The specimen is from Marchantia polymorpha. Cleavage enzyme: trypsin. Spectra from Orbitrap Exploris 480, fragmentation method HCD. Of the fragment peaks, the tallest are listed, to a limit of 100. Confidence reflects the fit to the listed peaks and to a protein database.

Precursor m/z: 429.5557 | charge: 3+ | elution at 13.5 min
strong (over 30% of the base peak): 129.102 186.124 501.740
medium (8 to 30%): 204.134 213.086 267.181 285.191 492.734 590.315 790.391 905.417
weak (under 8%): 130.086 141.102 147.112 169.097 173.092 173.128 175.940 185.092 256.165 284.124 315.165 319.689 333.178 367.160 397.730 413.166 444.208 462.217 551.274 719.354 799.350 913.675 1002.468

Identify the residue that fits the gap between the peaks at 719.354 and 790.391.
A difference of 71.037 is observed; it matches alanine (A), residue mass 71.037.

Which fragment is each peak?
y_1 147.112; y_2 204.134; y_3 333.178; y_4 462.217; y_5 590.315; y_6 719.354; y_7 790.391; y_8 905.417; y_9 1002.468; y_9^2+ 501.740; y_10^2+ 551.274; b_2 186.124; b_3 285.191; y_1-H2O 129.102; y_1-NH3 130.086; y_3-H2O 315.165; y_4-H2O 444.208; y_9-H2O^2+ 492.734; b_2-NH3 169.097; b_3-H2O 267.181; internal PD-CO 185.092; internal PD 213.086; internal PDA 284.124; internal PDAE 413.166

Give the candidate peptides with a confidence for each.
1. GKVPDAEKEEGK (99%)

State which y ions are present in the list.
y1, y2, y3, y4, y5, y6, y7, y8, y9 and y10.